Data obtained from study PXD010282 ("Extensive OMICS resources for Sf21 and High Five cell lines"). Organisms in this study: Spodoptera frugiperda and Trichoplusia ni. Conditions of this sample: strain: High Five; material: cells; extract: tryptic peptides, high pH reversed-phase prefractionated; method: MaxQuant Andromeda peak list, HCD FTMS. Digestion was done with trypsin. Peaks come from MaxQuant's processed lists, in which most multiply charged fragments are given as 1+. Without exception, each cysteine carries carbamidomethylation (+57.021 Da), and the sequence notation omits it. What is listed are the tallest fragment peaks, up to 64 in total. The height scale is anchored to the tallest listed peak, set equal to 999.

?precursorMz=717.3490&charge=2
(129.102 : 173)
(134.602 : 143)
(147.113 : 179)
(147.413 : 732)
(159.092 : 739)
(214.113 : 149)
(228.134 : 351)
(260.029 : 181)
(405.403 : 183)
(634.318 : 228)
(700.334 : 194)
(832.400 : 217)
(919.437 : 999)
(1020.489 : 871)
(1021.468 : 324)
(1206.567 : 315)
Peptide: LNWTADVKDEDK, probability 0.90
Theoretical neutral mass: 1432.6834 Da
Mass error: +0.0 ppm
Bonds covered: 4 of 11
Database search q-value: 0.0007
Measured neutral mass: 1432.683 Da
Order not shown by the fragments: L1-N2, A5-D11
Fragment annotation:
129.102 y1-H2O
147.113 y1
159.092 imm. W
228.134 b2
919.437 y8
1020.489 y9
1206.567 y10